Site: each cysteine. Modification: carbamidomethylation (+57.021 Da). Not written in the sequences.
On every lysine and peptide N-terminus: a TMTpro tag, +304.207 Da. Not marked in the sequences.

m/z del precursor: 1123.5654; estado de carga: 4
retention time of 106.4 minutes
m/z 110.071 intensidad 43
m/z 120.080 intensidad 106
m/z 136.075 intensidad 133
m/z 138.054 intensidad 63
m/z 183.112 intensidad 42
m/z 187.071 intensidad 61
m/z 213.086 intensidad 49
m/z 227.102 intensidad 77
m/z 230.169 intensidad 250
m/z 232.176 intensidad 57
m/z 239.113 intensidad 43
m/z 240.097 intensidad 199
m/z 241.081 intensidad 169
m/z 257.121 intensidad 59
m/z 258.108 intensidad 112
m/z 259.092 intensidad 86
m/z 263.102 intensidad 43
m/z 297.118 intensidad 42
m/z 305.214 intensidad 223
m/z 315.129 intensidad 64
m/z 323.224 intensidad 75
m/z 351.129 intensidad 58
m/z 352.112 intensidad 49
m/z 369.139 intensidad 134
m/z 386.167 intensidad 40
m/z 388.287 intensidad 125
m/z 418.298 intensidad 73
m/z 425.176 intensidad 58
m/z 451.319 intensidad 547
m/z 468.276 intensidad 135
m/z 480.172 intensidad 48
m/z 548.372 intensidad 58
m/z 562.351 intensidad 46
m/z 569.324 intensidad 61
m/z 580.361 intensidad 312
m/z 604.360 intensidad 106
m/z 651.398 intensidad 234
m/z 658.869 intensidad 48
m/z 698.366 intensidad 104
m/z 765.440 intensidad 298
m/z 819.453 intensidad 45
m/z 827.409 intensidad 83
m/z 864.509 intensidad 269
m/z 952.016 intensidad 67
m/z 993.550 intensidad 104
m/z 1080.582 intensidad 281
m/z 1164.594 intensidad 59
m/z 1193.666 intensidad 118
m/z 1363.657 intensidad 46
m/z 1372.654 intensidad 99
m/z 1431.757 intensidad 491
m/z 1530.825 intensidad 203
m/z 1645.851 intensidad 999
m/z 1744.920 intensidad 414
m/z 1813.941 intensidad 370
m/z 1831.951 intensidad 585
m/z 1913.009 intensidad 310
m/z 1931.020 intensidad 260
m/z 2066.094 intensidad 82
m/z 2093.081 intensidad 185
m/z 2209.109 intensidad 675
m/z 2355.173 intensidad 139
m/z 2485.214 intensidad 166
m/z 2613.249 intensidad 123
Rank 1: YTEEGKDVDVSVYDFEEEQQEGLLSEVNAEK
Certainty: 0.99
Theoretical neutral mass: 4490.2322 Da; Precursor error: +0.1 ppm; From protein: Transcriptional repressor CTCF (Ctcf, Q61164); Species: Mus musculus; Measured neutral mass: 4490.232 Da
Assigned peaks:
120.080 → imm. F
136.075 → imm. Y
187.071 → int. EG
240.097 → int. EQ-H2O
241.081 → int. EE-H2O
258.108 → int. EQ
259.092 → int. EE
263.102 → int. DF
297.118 → int. QEG-H2O
305.214 → whole tag
315.129 → int. QEG
386.167 → int. EQQ
451.319 → y1
468.276 → b1
562.351 → y2-H2O
569.324 → b2
580.361 → y2
651.398 → y3
658.869 → b6++
698.366 → b3
765.440 → y4
827.409 → b4
864.509 → y5
993.550 → y6
1080.582 → y7
1193.666 → y8
1431.757 → b7
1530.825 → b8
1645.851 → b9
1744.920 → b10
1813.941 → b11-H2O
1831.951 → b11
1913.009 → b12-H2O
1931.020 → b12
2209.109 → b14
2485.214 → b16

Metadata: The sample derives from Mus musculus. Recorded for this sample: material: chondrocytes; extract: total protein (unenriched); fraction: 01. Protein cleavage by trypsin. Recorded on Orbitrap Fusion Lumos.